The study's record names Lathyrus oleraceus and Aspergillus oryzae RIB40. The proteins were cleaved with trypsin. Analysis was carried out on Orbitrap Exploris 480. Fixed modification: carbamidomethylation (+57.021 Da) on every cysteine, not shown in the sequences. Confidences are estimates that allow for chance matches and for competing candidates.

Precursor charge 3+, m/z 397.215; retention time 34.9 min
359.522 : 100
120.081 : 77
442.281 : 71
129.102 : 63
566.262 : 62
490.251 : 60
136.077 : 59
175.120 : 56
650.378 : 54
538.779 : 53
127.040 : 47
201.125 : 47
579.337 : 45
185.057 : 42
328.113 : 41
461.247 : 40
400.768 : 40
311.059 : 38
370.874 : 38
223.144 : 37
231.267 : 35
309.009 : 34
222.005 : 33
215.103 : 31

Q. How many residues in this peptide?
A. Its length is 11 residues.

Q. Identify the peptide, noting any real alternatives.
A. LPDDVAHAVPR
Match probability: 0.99
Could also be: none

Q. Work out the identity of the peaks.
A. y1 (175.12) | internal PDD (328.11) | y10+++ (359.52) | y4 (442.28) | y9++ (490.25) | y10++ (538.78) | y5 (579.34) | y6 (650.38)